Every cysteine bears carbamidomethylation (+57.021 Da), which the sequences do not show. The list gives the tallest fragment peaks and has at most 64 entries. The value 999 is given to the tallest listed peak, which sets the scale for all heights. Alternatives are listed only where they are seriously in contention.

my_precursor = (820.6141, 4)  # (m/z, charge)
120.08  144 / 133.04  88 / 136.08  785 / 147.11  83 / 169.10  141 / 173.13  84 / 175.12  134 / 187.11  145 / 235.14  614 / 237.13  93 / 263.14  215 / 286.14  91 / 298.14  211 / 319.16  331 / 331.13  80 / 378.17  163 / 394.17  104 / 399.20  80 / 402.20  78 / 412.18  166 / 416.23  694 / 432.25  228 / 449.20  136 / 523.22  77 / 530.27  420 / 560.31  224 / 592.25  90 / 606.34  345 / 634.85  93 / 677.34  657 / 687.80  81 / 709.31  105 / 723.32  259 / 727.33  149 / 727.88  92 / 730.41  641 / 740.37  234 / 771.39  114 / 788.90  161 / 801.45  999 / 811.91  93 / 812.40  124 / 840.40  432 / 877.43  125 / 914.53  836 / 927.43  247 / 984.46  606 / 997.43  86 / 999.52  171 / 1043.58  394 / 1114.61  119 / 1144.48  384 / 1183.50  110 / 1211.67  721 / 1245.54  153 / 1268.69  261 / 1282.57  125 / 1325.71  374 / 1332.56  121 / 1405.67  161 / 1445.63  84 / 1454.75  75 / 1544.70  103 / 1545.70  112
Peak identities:
175.12: y1 +R
416.23: y4 +PGS
530.27: y5 +N
677.34: y6 +F
840.40: y7 +Y
927.43: y8 +S
984.46: y9 +G
1144.48: y10 +C
1245.54: y11 +T
1332.56: y12 +S
263.14: b2 +YV
378.17: b3 +D
449.20: b4 +A
687.80: b12++
1445.63: b13 +A
723.32: b13++
1544.70: b14 +V
399.20: y4-NH3
235.14: a2
169.10: VS-H2O internal
187.11: VS internal
286.14: VDA internal
120.08: immonium F
133.04: immonium C(cam)
136.08: immonium Y
1545.70: b14 isotope
Proposed peptide: YVDAVINHMCGNAVSAGTSSTCGSYFNPGSR (high, 99%)
Modified residues: only the fixed ones
Calculated monoisotopic mass: 3278.4179 Da
Error: +2.9 ppm
Bonds covered: 16 of 30
Order not fixed by the main ion series: Y1-V2, V5-N12, S15-S19, P28-S30

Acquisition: The specimen is from Homo sapiens. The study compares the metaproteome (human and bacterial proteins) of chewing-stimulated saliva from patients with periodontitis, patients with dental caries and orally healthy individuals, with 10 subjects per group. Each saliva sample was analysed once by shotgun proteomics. Recorded for this sample: material: stimulated saliva; extract: LysC and trypsin digest; method: nano-LC C18 reversed phase, Q Exactive HF, top12 DDA HCD. Fragmentation was done with HCD.